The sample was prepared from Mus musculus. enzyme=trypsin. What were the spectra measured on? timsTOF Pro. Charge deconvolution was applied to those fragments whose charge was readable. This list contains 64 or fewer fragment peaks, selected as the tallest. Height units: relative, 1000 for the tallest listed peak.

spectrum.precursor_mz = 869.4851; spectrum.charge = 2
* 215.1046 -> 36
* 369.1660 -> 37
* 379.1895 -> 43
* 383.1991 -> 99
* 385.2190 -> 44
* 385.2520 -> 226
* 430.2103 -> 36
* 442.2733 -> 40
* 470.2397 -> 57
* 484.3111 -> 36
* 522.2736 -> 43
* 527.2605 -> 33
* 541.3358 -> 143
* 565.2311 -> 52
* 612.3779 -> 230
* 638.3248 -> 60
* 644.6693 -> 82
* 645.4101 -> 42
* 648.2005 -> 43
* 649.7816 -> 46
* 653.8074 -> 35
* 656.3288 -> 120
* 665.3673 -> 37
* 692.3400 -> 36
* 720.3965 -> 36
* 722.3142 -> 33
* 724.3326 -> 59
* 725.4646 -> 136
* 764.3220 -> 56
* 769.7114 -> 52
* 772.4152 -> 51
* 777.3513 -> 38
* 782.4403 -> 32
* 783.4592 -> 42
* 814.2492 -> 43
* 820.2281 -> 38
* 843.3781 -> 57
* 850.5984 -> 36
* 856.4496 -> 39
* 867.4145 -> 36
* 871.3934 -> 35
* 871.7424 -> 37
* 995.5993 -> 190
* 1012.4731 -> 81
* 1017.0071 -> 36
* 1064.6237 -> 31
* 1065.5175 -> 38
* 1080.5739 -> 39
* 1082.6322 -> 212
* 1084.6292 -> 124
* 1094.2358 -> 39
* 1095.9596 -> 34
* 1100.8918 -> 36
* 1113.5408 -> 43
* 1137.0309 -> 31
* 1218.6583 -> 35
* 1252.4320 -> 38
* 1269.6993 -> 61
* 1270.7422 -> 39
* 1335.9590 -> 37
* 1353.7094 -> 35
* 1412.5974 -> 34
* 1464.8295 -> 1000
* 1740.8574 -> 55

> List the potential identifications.
SSVPVWSGVNIAGVPLR
Match probability: 99%

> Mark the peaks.
ion	m/z
y3	385.2520
int(PVWS)	470.2397
int(PVWSG)	527.2605
y5	541.3358
y6	612.3779
b6-H2O	638.3248
b6	656.3288
y7	725.4646
y15²⁺	782.4403
y10	995.5993
y11-H2O	1064.6237
y11	1082.6322
b14	1353.7094
y14	1464.8295

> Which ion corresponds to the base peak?
You are looking at y14 at m/z 1464.8295, which corresponds to the last 14 residues (PVWSGVNIAGVPLR), charge 1+.

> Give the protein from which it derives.
L-lactate dehydrogenase (Ldhal6b, Q8BVP2), residues 246 to 262.

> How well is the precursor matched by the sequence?
We calculate m/z 869.4860, so the error is -1.0 ppm.